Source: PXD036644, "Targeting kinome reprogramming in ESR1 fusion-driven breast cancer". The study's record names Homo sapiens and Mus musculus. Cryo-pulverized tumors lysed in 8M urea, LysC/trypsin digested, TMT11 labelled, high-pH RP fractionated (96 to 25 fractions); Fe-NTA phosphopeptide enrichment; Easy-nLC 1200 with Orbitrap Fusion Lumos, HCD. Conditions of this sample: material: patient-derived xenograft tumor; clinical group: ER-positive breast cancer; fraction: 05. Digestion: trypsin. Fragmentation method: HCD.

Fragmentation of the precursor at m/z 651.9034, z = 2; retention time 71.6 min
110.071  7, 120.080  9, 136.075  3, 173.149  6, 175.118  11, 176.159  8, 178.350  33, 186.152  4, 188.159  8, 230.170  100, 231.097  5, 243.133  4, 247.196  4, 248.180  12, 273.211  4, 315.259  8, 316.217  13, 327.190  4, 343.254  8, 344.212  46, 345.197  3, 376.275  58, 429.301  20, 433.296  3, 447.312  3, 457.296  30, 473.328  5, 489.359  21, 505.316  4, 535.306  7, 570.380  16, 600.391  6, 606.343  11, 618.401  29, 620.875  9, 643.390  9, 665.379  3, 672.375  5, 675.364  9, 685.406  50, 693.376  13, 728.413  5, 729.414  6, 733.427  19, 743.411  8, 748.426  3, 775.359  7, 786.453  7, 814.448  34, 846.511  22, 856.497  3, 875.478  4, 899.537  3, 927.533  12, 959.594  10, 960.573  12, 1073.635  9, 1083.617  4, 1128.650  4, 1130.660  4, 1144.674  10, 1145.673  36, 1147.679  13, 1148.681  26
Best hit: (tmt)-NILDELK(tmt), 50%; alternatively (tmt)-NILDEIK(tmt), 50%
The I/L forms fit the peaks equally well.
Measured neutral mass: 1301.792 Da
Peak assignments (best match): 230.170 whole tag, 243.133 internal-EL, 316.217 a1+, 344.212 b1+, 376.275 y1+, 429.301 a2+, 457.296 b2+, 489.359 y2+, 570.380 b3+, 600.391 y3-H2O+, 618.401 y3+, 643.390 prec-NH3++, 685.406 b4+, 733.427 y4+, 786.453 a5+, 814.448 b5+, 846.511 y5+, 899.537 a6+, 927.533 b6+, 959.594 y6+